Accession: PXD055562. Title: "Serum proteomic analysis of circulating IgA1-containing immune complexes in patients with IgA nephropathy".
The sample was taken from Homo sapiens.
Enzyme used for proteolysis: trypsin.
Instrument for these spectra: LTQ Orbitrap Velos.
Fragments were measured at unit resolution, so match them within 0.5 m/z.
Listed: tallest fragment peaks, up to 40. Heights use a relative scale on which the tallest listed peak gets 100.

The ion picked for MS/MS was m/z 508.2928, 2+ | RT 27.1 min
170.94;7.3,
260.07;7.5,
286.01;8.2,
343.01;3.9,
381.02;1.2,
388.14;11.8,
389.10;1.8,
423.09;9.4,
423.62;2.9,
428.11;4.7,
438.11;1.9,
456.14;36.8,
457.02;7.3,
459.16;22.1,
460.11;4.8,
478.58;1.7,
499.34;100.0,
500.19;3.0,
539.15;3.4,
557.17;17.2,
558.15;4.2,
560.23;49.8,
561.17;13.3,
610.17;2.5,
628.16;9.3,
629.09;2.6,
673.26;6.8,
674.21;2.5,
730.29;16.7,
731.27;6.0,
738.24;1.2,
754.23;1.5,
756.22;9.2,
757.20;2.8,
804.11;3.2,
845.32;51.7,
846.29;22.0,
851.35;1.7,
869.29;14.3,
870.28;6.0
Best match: INESLAQLK (moderate)
Precursor neutral mass: 1014.571 Da
Peak identities: y2 +LK at 260.07, y3 +Q at 388.14, y4 +A at 459.16, b5 at 557.17, b6 +A at 628.16, b7 +Q at 756.22, b8 +L at 869.29, b5-H2O at 539.15, b6-H2O at 610.17, b7-H2O at 738.24, b8-H2O at 851.35, parent-H2O^2 at 499.34, y3 M+1 at 389.10, y4 M+1 at 460.11, b5 M+1 at 558.15, b6 M+1 at 629.09, b7 M+1 at 757.20, b8 M+1 at 870.28